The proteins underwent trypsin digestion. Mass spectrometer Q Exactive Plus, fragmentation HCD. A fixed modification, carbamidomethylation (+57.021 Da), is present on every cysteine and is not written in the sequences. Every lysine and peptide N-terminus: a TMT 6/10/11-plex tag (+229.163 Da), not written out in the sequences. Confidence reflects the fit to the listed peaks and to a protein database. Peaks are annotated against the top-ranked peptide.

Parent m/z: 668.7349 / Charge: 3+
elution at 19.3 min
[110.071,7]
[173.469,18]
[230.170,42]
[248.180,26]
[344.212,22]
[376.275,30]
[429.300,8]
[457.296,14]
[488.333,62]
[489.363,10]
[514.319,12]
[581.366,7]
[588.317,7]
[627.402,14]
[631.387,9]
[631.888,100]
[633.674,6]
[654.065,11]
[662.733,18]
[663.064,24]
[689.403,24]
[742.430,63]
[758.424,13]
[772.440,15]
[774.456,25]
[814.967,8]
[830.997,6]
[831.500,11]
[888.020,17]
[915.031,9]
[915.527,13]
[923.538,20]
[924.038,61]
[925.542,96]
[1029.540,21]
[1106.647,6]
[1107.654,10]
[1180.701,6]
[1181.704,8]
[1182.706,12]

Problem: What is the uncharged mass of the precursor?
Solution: The value is 2003.183 Da, the product of (m/z − 1.00728) and 3.

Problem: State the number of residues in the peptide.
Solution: Residue count: 12.

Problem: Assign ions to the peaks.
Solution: [(631.888, "y7++"), (742.430, "b5"), (488.333, "y4++"), (230.170, "cleaved tag"), (376.275, "y1"), (774.456, "y10++"), (663.064, "parent-NH3+++"), (689.403, "y8++"), (344.212, "b1"), (1029.540, "b8"), (662.733, "parent-H2O+++"), (627.402, "b4"), (457.296, "b2"), (758.424, "b10++"), (514.319, "b3"), (831.500, "y11++ M+1"), (489.363, "y2"), (814.967, "b11++"), (429.300, "a2"), (581.366, "y6++"), (830.997, "y11++")]

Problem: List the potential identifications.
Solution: NIGLN[+0.9840]TADKEIK, probability 99%

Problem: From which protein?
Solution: RNA recognition motif-containing protein (CTHT_0044440, G0S940, Chaetomium thermophilum), residues 9 to 20.

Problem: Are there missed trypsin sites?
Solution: 1, after K9.

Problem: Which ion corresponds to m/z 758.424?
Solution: mz=758.424; ion=b10++; description=the first 10 residues (NIGLNTADKE), charge 2+